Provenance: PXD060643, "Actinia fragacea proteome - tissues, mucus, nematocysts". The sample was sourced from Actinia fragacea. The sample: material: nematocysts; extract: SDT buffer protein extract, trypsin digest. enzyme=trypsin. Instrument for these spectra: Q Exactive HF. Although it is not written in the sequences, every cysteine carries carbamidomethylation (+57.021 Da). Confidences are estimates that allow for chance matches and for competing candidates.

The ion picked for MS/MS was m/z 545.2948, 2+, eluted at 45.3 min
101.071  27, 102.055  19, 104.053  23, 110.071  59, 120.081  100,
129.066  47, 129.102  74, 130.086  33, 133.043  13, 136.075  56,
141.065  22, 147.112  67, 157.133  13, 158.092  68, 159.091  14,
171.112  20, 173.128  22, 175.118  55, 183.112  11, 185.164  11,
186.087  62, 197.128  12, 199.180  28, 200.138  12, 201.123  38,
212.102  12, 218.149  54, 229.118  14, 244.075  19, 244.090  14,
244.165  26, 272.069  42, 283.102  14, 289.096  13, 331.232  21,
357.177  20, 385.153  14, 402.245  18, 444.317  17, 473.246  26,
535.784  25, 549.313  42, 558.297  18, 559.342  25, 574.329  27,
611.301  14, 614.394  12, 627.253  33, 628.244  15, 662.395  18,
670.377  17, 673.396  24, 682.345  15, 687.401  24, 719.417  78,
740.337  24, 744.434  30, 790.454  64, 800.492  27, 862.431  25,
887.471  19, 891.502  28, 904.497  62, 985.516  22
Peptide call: NANAGLFNLR, probability 0.99
Formula: C47H76N16O14; Precursor mass error: +2.2 ppm; Bond coverage: 7 of 9; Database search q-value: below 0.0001; Protein: Thimet oligopeptidase-like (LOC116297513, A0A6P8HZ08); Observed mass: 1088.575 Da; Stretches of unproven order: N1-A2, N8-L9
Interpreted peaks:
- Imm-F, 120.081
- a2, 158.092
- y1, 175.118
- b2, 186.087
- b3-NH3, 283.102
- y3, 402.245
- y4, 549.313
- y5, 662.395
- y6, 719.417
- y7, 790.454
- y8-NH3, 887.471
- y8, 904.497
Probably mixed in: QCLQDLLAK, charge 2, m/z 544.79; its peaks: y1 147.112, y2 218.149, b2 289.096, y3 331.232, y4 444.317, y5 559.342, y6 687.401